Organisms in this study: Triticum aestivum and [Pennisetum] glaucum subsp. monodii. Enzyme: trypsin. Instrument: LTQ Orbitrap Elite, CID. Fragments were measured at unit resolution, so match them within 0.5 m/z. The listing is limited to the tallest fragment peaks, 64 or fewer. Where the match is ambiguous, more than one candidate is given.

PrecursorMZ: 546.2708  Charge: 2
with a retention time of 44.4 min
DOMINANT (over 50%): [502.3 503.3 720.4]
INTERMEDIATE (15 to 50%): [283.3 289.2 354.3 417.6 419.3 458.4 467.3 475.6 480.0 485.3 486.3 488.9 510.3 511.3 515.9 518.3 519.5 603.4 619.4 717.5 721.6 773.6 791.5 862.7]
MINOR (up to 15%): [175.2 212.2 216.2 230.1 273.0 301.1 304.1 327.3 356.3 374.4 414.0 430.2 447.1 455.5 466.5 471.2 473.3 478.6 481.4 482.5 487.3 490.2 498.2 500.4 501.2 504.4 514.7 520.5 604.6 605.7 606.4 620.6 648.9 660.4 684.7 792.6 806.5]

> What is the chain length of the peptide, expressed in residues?
Its length is 11 residues.

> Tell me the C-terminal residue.
Arginine (R).

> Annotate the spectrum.
175.2 is y1 +R, 419.3 is y3 +ED, 518.3 is y4 +V, 619.4 is y5 +T, 720.4 is y6 +T, 791.5 is y7 +A, 230.1 is b3 +ASA, 473.3 is b6 +AAT, 500.4 is y4-H2O, 212.2 is b3-H2O, 283.3 is b4-H2O, 354.3 is b5-H2O, 620.6 is y5 M+1, 721.6 is y6 M+1, 792.6 is y7 M+1

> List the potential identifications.
ASAAATTVEDR
How sure: confident, 99%

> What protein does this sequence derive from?
VIP1 protein (TRAES_3BF026500160CFD_c1, A0A077S237, Triticum aestivum), residues 164 to 174 (other genes whose proteins hold it: 1).